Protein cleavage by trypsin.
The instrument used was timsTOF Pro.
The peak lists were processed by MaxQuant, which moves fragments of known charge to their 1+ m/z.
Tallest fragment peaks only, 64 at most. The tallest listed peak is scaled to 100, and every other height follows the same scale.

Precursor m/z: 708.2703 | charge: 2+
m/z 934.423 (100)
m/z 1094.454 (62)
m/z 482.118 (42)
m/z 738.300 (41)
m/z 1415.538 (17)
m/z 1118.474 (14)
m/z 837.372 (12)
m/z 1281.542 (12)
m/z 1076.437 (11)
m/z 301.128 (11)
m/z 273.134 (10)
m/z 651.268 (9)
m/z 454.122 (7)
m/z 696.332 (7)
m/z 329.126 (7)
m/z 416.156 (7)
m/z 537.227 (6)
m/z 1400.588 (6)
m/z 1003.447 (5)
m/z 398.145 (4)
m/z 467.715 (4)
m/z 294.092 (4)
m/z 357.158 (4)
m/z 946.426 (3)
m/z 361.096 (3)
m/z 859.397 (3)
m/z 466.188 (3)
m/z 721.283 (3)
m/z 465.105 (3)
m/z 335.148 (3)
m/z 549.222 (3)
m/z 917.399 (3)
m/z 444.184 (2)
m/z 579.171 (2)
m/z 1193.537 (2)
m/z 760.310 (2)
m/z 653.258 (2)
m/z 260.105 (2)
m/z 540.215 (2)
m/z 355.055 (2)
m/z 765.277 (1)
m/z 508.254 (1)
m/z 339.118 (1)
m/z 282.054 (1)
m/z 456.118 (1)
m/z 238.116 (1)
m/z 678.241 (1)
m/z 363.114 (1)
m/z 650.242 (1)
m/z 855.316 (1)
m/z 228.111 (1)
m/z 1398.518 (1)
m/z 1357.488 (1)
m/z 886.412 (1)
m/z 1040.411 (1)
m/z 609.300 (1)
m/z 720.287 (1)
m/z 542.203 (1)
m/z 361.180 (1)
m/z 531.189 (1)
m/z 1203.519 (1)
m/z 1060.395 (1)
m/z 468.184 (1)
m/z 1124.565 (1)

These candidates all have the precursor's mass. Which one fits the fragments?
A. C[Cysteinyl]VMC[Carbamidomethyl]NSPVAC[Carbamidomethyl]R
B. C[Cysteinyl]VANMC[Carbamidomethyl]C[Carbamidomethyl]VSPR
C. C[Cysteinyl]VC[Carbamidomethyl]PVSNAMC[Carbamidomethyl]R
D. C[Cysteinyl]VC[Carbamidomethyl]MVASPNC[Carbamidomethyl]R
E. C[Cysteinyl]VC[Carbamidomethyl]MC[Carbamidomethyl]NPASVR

Best fit: C
Matched b and y ions: 3 for A, 2 for B, 14 for C, 6 for D and 5 for E.

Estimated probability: 90%
Labelled peaks: {"y(8)": 934.423, "y(9)": 1094.454, "b(3)": 482.118, "y(6)": 738.300, "parent": 1415.538, "y(7)": 837.372, "y(9)-H2O": 1076.437, "y(5)": 651.268, "a(3)": 454.122, "y(4)": 537.227, "y(8)^2": 467.715, "a(2)": 294.092, "int(VC[Carbamidomethyl]P)": 357.158, "y(3)": 466.188, "y(6)-NH3": 721.283, "y(2)": 335.148, "y(8)-NH3": 917.399, "b(4)": 579.171, "y(10)": 1193.537, "int(VC[Carbamidomethyl])": 260.105, "b(6)": 765.277, "b(5)": 678.241, "int(AMC[Carbamidomethyl])": 363.114, "a(5)": 650.242, "y(6)-H2O": 720.287}